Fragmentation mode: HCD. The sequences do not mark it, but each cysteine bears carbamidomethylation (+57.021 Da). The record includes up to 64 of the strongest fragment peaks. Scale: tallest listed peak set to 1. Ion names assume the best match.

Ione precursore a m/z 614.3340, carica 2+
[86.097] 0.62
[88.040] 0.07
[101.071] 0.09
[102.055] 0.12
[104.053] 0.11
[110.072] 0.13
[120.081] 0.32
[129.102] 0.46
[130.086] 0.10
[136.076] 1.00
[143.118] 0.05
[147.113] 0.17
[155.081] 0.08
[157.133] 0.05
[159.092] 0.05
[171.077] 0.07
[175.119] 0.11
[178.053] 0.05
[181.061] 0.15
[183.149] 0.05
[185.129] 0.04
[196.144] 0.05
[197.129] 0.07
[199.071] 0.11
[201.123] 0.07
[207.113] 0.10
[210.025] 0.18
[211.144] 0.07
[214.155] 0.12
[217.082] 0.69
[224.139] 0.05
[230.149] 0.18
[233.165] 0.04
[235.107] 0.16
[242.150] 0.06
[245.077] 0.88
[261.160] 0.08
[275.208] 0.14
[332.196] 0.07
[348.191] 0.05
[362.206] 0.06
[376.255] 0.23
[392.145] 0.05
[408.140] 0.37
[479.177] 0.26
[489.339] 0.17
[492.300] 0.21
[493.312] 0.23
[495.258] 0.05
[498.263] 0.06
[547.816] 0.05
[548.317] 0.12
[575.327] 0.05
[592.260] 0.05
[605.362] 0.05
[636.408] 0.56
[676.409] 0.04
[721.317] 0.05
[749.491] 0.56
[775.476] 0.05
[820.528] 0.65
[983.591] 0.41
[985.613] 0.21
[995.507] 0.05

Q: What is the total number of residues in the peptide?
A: The peptide is 10 residues long.

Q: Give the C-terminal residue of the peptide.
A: Lysine, symbol K.

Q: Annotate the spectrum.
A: y1 +K 147.113 | y2 +K 275.208 | y3 +T 376.255 | y4 +L 489.339 | y5 +F 636.408 | y6 +I 749.491 | y7 +A 820.528 | y8 +Y 983.591 | y8++ 492.300 | b2 +DE 245.077 | b3 +Y 408.140 | b4 +A 479.177 | b5 +I 592.260 | y1-H2O 129.102 | y1-NH3 130.086 | y9-H2O++ 547.816 | b6-H2O 721.317 | a1 88.040 | a2 217.082 | int(AI-CO) 157.133 | int(AI) 185.129 | int(YA-CO) 207.113 | int(TK) 230.149 | int(IF-CO) 233.165 | int(YA) 235.107 | int(IF) 261.160 | int(AIF) 332.196 | int(YAI) 348.191 | int(FLT) 362.206 | int(YAIF) 495.258 | immonium L/I 86.097 | immonium E 102.055 | immonium F 120.081 | immonium Y 136.076

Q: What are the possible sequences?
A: DEYAIFLTKK
Estimated confidence: almost certain, 99%